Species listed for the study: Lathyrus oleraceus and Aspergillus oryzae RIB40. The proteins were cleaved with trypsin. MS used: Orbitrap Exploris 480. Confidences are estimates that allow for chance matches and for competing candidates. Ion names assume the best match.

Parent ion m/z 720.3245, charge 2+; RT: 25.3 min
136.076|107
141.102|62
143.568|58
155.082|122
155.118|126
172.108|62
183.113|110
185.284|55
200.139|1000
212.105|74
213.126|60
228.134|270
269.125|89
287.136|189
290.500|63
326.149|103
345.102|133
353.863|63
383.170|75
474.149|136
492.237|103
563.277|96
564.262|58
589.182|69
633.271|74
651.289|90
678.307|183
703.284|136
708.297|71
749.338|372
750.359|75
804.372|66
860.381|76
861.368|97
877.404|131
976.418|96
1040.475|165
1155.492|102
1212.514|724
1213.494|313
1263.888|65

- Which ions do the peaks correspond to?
  492.237 [y5], 563.277 [y6 +A], 678.307 [y7 +D], 749.338 [y8 +A], 877.404 [y9 +Q], 1040.475 [y10 +Y], 1155.492 [y11 +D], 1212.514 [y12 +G], 228.134 [b2 +NI], 860.381 [y9-NH3], 200.139 [a2], 136.076 [immonium Y]

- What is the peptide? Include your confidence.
  NIGDYQADANSGSK
ID confidence: very high

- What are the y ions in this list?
  y5, y6, y7, y8, y9, y10, y11 and y12.

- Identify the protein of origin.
  tripeptidyl-peptidase II (AO090011000235, Q2U0Z5, Aspergillus oryzae), residues 221 to 234.